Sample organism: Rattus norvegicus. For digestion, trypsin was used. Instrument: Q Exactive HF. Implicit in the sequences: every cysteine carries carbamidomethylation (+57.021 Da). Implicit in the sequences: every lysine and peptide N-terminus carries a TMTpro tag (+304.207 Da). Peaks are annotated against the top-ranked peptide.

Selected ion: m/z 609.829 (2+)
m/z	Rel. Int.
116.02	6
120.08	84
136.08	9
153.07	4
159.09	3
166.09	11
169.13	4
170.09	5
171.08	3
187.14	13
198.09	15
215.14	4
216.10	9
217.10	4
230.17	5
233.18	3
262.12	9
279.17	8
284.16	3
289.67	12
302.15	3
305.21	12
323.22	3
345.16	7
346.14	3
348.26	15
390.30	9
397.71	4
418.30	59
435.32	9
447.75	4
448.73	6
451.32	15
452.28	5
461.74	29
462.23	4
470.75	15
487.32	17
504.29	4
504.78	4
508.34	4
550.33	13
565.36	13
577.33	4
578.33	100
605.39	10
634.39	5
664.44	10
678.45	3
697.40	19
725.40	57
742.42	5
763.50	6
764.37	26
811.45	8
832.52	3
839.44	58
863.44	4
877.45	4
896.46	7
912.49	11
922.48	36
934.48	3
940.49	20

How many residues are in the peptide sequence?
It has 7 residues.

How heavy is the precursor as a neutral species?
1217.643 Da, found by subtracting 1.00728 from the m/z and multiplying the difference by 2.

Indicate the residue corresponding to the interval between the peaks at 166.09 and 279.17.
A residue mass of 113.08, that of leucine or isoleucine (L/I), matches the observed gap of 113.08.

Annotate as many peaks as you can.
120.08 imm(F); 166.09 y1; 187.14 internal-TL-CO; 198.09 internal-NT-H2O; 215.14 internal-TL; 216.10 internal-NT; 262.12 internal-FN; 279.17 y2; 305.21 tag ion; 390.30 a1; 418.30 b1; 550.33 a2; 578.33 b2; 697.40 a3; 725.40 b3; 811.45 a4; 839.44 b4; 912.49 a5; 922.48 b5-H2O; 940.49 b5

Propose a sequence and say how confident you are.
LCFNTLF, firm